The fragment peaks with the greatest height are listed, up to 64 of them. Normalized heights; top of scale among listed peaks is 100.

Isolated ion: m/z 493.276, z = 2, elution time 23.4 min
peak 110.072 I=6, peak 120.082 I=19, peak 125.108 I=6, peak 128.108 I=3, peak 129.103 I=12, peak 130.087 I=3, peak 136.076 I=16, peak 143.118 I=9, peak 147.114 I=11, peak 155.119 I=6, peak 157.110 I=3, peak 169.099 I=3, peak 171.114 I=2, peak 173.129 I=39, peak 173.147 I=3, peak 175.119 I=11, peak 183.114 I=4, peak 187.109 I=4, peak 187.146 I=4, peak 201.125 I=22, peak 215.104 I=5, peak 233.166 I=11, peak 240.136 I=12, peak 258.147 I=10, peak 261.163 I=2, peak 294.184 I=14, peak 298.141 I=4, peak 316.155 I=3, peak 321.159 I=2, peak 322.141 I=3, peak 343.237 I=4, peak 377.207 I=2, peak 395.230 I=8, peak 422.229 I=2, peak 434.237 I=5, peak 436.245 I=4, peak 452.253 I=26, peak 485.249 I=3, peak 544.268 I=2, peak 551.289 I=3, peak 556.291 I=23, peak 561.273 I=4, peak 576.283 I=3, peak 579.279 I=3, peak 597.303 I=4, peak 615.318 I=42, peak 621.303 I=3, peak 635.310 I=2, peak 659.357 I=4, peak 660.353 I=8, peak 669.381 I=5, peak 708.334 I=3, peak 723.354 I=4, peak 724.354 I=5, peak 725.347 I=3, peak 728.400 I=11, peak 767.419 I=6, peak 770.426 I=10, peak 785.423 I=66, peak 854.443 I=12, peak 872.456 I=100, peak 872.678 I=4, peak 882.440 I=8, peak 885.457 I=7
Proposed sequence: LSGLYGTFK
Chance of being right: 99%
Also possible: -
Monoisotopic mass: 984.5280 Da; Matched intensity: 69%; Backbone bonds with an ion: 8 of 8; Protein match: Mitochondrial-processing peptidase subunit beta (DEACI_0968, A0A8S0W9E5); Location: 201-209; Measured neutral mass: 984.537 Da; Order not shown by the fragments: none
Assignments:
120.082	imm(F)
129.103	y_1-H2O
130.087	y_1-NH3
136.076	imm(Y)
143.118	int GL-CO
147.114	y_1
171.114	int GL
173.129	a_2
183.114	b_2-H2O
201.125	b_2
240.136	b_3-H2O
258.147	b_3
294.184	y_2
322.141	int YGT
395.230	y_3
452.253	y_4
597.303	y_5-H2O
615.318	y_5
728.400	y_6
767.419	y_7-H2O
785.423	y_7
854.443	y_8-H2O
872.456	y_8

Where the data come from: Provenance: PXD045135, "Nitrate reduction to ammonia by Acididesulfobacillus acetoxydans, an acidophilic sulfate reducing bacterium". Source organism: Acididesulfobacillus acetoxydans. Sample details: strain: DSM 29876; material: cells; medium: anoxic basal medium with glycerol and yeast extract; time: mid-exponential phase; treatment: nitrate as electron acceptor (20 mM nitrate). Proteins were subjected to digestion with trypsin. Spectra were recorded on Orbitrap Exploris 480 using HCD fragmentation.